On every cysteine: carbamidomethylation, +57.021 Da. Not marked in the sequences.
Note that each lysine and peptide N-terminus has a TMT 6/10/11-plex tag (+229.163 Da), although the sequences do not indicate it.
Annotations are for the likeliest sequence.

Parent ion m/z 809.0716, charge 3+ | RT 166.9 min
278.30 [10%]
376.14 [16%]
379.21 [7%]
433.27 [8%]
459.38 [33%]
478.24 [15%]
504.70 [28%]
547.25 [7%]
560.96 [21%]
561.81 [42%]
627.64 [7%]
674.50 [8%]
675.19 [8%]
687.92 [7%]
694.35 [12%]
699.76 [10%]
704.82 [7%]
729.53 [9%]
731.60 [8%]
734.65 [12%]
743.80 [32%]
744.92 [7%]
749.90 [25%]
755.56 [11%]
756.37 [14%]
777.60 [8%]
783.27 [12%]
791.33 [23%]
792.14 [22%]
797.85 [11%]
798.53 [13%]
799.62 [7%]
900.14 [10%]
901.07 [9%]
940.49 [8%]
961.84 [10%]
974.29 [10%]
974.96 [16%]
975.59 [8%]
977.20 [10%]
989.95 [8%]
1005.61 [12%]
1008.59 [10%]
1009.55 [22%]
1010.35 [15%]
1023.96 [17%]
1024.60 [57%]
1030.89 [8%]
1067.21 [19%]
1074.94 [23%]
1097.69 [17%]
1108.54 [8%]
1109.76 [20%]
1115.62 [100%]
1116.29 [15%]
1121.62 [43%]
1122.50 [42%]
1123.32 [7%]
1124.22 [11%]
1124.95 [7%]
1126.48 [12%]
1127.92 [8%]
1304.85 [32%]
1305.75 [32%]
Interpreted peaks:
m/z 278.30: y2
m/z 379.21: y3
m/z 478.24: y4
m/z 1304.85: y11
m/z 791.33: b5
m/z 1008.59: b7
m/z 1121.62: b8
m/z 674.50: b10 2+
m/z 974.96: b15 2+
m/z 1023.96: b16 2+
m/z 1074.94: b17 2+
m/z 1124.22: b18 2+
m/z 1305.75: y11 13C
Suggested sequence: SPYTLCGLPEDQPLFVTVC, probability 0.90
Molecular formula: C106[13C]4H170N23[15N]O33S2
Mass error: +0.9 ppm
Explained intensity: 23%
Cleavages seen: 8 of 18
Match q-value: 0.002
Precursor neutral mass: 2424.193 Da
Specificity: one end was not made by the enzyme

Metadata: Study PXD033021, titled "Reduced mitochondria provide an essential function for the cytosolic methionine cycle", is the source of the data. Species sampled: Paratrimastix pyriformis. Cleaved with trypsin. Precursors were fragmented using CID; instrument: Orbitrap Fusion. The fragment scans are low resolution (about ±0.5 m/z).